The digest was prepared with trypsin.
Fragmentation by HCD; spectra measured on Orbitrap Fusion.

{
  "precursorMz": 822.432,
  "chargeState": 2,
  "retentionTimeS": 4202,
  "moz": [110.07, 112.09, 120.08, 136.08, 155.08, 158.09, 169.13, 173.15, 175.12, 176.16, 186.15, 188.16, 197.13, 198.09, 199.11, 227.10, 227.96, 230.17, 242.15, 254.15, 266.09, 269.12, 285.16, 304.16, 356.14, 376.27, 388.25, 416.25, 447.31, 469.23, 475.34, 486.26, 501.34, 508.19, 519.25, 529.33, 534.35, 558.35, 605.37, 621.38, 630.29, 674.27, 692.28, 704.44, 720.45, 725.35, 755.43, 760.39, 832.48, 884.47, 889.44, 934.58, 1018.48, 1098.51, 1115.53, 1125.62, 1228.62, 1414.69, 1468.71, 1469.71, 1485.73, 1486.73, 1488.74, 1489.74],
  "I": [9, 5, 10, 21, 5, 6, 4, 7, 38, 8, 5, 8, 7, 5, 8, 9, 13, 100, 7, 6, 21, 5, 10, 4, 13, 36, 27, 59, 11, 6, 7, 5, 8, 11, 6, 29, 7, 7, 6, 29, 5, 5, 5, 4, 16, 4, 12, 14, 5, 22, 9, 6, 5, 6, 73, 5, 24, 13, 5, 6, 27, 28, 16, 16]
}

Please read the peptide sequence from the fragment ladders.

The 2+ precursor at m/z 822.432 corresponds to a neutral mass of 1642.849 Da.

From the C-terminus, the y series, with water plus one proton (19.018) as its origin:
y1 175.12: +156.10 = R
y2 304.16: +129.04 = E
y4 519.25: +215.09 = a gap that may be N + T, or Q + S (this step gives no order)
y6 760.39: +241.14 = a gap that may be L/I + Q (this step gives no order)
y7 889.44: +129.05 = E
y8 1018.48: +129.04 = E
y9 1115.53: +97.05 = P
y10 1228.62: +113.09 = L/I
From the last y ion to the intact peptide (MH+): 415.24 = W with the terminal +229.16

b fragments, read from the N-terminus, starting with one proton (1.007):
b1 416.25: +415.24 = W with the terminal +229.16
b2 529.33: +113.08 = L/I
b4 755.43: +226.10 = a gap that may be E + P (this step gives no order)
b5 884.47: +129.04 = E
b7 1125.62: +241.15 = a gap that may be L/I + Q (this step gives no order)

Together the steps give (tmt)-WLPEE[gap 241.15][gap 215.09]ER, with each open stretch written as its mass. Leu and Ile weigh the same, so both are written L.

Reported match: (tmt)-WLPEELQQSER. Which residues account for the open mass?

- LQ: calculated 241.143, observed 241.15
- QS: calculated 215.091, observed 215.09
Peptide mass: 1642.852 Da (calculated).

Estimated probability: 0.99
Matched peaks: 230.17 is intact tag, 1115.53 is y(9), 416.25 is b(1), 175.12 is y(1), 529.33 is b(2), 388.25 is a(1), 1228.62 is y(10), 884.47 is b(5), 760.39 is y(6), 356.14 is int. PEE, 755.43 is b(4), 889.44 is y(7), 501.34 is a(2), 1098.51 is y(9)-NH3, 158.09 is y(1)-NH3, 469.23 is int. LPEE, 519.25 is y(4), 630.29 is y(5)-NH3, 1125.62 is b(7), 112.09 is imm(R-NH3), 1018.48 is y(8), 725.35 is int. PEELQQ, 304.16 is y(2)